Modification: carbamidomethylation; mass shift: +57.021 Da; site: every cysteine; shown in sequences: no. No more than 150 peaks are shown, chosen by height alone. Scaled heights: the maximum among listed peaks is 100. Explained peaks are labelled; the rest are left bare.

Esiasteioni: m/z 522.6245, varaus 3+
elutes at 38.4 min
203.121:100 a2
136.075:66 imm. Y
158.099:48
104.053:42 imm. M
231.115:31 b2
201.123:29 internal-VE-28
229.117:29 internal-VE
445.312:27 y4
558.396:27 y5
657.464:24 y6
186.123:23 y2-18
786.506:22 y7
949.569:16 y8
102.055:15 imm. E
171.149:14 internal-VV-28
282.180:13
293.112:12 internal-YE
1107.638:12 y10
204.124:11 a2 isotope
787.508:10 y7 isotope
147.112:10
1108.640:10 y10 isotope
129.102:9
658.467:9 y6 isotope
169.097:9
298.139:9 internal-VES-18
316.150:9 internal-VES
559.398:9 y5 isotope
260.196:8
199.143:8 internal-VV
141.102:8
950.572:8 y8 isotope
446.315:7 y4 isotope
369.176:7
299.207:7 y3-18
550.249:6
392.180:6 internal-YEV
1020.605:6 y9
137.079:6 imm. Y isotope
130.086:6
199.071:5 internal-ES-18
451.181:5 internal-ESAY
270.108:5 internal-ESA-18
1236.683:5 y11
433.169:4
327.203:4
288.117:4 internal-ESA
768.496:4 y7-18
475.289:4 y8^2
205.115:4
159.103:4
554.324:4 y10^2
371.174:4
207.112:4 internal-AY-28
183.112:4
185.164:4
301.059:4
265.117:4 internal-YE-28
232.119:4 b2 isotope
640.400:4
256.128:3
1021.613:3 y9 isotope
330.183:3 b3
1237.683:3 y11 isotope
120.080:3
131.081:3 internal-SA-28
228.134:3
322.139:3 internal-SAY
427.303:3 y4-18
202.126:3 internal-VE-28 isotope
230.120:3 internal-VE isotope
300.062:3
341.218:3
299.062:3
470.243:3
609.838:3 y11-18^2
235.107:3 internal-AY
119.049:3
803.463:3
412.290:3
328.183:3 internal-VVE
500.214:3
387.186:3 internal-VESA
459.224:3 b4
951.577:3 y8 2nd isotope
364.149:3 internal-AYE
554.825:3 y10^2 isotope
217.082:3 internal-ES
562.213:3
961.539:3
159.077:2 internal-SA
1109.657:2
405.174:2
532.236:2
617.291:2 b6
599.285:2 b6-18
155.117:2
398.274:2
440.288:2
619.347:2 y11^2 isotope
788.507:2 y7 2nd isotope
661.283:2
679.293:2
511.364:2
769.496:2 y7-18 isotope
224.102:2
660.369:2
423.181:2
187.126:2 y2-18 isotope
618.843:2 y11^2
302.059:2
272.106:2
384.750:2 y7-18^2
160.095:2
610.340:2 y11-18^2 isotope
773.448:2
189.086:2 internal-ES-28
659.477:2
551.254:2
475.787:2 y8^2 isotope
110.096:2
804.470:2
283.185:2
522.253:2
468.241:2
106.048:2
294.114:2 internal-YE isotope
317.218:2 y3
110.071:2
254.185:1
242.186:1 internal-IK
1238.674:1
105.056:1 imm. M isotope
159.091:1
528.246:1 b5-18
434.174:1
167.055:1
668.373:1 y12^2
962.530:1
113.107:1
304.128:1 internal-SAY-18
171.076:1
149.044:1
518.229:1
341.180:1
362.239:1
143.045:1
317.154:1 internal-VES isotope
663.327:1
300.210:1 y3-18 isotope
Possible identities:
#1 MVVESAYEVIKLKG (0.99)
PTMs: none
Molecular formula: C71H120N16O21S
Calculated monoisotopic mass: 1564.8535 Da
Mass error: -1.1 ppm
Explained intensity: 74%
Backbone bonds with an ion: 10 of 13
Protein match: L-lactate dehydrogenase B chain (LDHB, P07195)
Measured neutral mass: 1564.852 Da
Order not shown by the fragments: M1-V2, L12-G14

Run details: Sampled organism(s): Homo sapiens. Sample details: run type: fraction series; strain: HCCLM3; material: cells; health: hepatocellular carcinoma; method: Q Exactive, data-dependent LC-MS/MS. Fragmentation type: HCD.